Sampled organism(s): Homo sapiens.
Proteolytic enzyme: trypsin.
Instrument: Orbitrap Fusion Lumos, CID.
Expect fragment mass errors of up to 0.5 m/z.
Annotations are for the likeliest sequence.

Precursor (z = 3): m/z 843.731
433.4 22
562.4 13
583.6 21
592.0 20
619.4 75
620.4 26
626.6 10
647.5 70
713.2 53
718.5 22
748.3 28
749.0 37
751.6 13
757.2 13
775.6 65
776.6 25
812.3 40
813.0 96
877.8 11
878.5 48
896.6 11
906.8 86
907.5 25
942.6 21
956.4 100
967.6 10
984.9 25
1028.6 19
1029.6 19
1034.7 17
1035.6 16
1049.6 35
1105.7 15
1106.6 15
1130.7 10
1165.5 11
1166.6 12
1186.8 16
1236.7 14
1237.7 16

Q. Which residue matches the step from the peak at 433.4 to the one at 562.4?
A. The two peaks differ by 129.0; this matches glutamate (E), residue mass 129.0.

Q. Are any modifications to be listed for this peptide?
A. Yes, the following: a TMT 6/10/11-plex tag on the N-terminus, carbamidomethylation on C2, carbamidomethylation on C3 and a TMT 6/10/11-plex tag on K18.

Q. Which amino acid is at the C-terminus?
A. Lysine [K].

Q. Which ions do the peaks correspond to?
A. 433.4 (y2); 562.4 (y3); 583.6 (b7^2+); 619.4 (y4); 620.4 (y4 M+1); 647.5 (b8^2+); 713.2 (b9^2+); 718.5 (y5); 748.3 (b10^2+); 751.6 (y12^2+); 775.6 (y6); 776.6 (y6 M+1); 812.3 (b11^2+); 906.8 (b13^2+ or y7); 1028.6 (b6); 1034.7 (y8); 1105.7 (y9); 1165.5 (b7); 1236.7 (y10)

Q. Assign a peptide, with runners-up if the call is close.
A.
1. (+229.16)-DC(+57.02)C(+57.02)YSIHQMAQMGVGEGK(+229.16) (99%)

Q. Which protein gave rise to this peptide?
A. Cysteine protease ATG4A (ATG4A, Q8WYN0), residues 123 to 140.

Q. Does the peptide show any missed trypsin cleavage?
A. No, none.

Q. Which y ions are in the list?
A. y2, y3, y4, y5, y6, y8, y9, y10 and y12.